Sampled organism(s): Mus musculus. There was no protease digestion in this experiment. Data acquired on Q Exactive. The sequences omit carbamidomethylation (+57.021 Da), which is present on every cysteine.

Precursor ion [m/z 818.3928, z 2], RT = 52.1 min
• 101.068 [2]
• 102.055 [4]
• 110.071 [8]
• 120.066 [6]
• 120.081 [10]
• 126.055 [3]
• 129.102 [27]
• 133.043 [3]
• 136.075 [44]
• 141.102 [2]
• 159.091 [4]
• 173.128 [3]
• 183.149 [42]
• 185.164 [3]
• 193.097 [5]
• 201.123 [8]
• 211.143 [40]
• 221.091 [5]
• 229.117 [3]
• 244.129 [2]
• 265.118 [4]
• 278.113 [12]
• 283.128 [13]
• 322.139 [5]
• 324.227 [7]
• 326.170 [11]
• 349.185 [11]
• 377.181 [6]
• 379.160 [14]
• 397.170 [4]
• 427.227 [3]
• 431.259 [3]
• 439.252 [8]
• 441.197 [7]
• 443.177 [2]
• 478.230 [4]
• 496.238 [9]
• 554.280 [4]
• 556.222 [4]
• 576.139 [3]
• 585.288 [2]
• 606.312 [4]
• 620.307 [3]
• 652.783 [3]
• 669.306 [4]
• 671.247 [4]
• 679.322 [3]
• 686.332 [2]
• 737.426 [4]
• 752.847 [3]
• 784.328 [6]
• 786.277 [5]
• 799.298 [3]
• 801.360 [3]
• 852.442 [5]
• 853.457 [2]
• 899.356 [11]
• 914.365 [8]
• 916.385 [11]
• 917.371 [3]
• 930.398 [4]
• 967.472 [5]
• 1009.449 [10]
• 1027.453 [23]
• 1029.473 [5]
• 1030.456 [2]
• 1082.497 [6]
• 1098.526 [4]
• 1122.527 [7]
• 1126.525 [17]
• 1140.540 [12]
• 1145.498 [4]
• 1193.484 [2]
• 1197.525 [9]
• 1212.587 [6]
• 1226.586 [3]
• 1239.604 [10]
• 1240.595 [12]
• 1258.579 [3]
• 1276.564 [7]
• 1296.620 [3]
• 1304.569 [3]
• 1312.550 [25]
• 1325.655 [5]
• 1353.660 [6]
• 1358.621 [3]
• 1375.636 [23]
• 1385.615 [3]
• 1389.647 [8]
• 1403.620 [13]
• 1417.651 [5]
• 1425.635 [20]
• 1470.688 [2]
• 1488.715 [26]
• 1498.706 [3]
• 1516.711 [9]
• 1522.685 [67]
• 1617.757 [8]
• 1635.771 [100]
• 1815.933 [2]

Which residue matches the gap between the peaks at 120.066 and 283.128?
The difference is 163.062, which corresponds to tyrosine (Y), residue mass 163.063.

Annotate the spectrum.
120.07 [y1+], 283.13 [y2+], 397.17 [y4+], 496.24 [y5+], 852.44 [y8+], 967.47 [y9+], 1082.50 [y10+], 1197.53 [y11+], 1312.55 [y12+], 1425.64 [y13+], 1522.69 [y14+], 211.14 [b2+], 324.23 [b3+], 439.25 [b4+], 554.28 [b5+], 669.31 [b6+], 784.33 [b7+], 899.36 [b8+], 1027.45 [b9+], 1140.54 [b10+], 1239.60 [b11+], 620.31 [b11++], 1296.62 [b12+], 1353.66 [b13+], 1516.71 [b14+], 102.06 [y1-H2O+], 265.12 [y2-H2O+], 322.14 [y3-H2O+], 379.16 [y4-H2O+], 478.23 [y5-H2O+], 752.85 [y14-H2O++], 1009.45 [b9-H2O+], 1122.53 [b10-H2O+], 1498.71 [b14-H2O+], 183.15 [a2+], 1325.66 [a13+], 1488.72 [a14+], 1635.77 [parent+], 193.10 [int(GY-CO)], 201.12 [int(LD-CO)], 221.09 [int(GY)], 229.12 [int(LD)], 244.13 [int(DK)], 278.11 [int(GGY)], 326.17 [int(PLD)], 377.18 [int(VGGY)], 441.20 [int(PLDD)], 556.22 [int(PLDDD)], 671.25 [int(PLDDDD)], 136.08 [imm(Y)]

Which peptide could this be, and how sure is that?
LPLDDDDDKIVGGYT
P(correct): 99%

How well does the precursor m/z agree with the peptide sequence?
m/z (calc) = 818.3910; error = +2.1 ppm.

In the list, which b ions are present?
b2, b3, b4, b5, b6, b7, b8, b9, b10, b11, b12, b13 and b14.